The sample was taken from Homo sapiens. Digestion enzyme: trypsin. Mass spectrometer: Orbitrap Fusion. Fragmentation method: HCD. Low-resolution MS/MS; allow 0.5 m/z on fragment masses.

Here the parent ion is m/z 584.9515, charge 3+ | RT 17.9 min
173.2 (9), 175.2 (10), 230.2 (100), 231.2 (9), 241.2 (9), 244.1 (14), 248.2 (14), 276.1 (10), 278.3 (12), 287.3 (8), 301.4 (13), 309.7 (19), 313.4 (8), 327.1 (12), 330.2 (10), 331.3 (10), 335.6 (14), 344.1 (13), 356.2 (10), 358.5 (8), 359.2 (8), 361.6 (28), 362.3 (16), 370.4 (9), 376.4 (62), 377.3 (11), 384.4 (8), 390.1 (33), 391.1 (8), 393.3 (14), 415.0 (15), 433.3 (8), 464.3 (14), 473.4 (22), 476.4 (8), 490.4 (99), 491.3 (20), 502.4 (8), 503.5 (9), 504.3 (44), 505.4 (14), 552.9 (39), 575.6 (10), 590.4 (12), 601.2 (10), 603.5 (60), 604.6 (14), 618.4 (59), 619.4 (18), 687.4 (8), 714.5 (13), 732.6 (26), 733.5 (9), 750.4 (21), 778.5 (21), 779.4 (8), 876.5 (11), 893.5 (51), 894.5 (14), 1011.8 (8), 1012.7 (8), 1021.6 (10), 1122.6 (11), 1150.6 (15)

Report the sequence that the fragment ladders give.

The neutral mass is 1751.833 Da for the 3+ precursor at m/z 584.9515.

y series, C-terminal end first, starting from the mass of water plus a proton (19.018):
y1 376.4: +357.4 = K(+229.16)
y2 490.4: +114.0 = N
y3 603.5: +113.1 = L/I
y4 732.6: +129.1 = E
Last y -> MH+ (whole peptide): 1020.2 = a gap of unknown composition

Starting from a proton (1.007), the b series reads from the N-terminus:
b2 504.3: +503.3 = perhaps C(+57.02) + N, or H + H, after taking off the terminal +229.16 (order unknown)
b3 618.4: +114.1 = N
b4 778.5: +160.1 = C(+57.02)
b5 893.5: +115.0 = D
b6 1021.6: +128.1 = Q
b7 1150.6: +129.0 = E
From the last b ion to the whole peptide (MH+, less water): 584.2 = a gap of unknown composition

The steps fix [gap 503.3]NC[Carbamidomethyl]DQELNK[TMT6plex], where a mass stands for residues that they leave open. L = Leu or Ile.

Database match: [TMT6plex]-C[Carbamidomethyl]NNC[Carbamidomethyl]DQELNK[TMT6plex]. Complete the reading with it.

[TMT6plex]-C[Carbamidomethyl]N weighs 503.237, for the gap of 503.3.
The whole peptide comes to 1751.834 Da, against 1751.833 measured.

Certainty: very high, 99%
Peaks accounted for:
y(2) 490.4
y(1) 376.4
y(3) 603.5
b(3) 618.4
b(5) 893.5
b(2) 504.3
y(4) 732.6
y(2)-NH3 473.4
a(4) 750.4
b(4) 778.5
y(2) isotope 491.3
b(3) isotope 619.4
a(1) 362.3
b(7) 1150.6
b(5) isotope 894.5
b(2) isotope 505.4
y(3) isotope 604.6
a(3) 590.4
y(1) isotope 377.3
b(6) 1021.6
y(4) isotope 733.5
b(6)-H2O++ 502.4
b(4) isotope 779.4
y(1)-NH3 359.2
y(1)-H2O 358.5
a(2) 476.4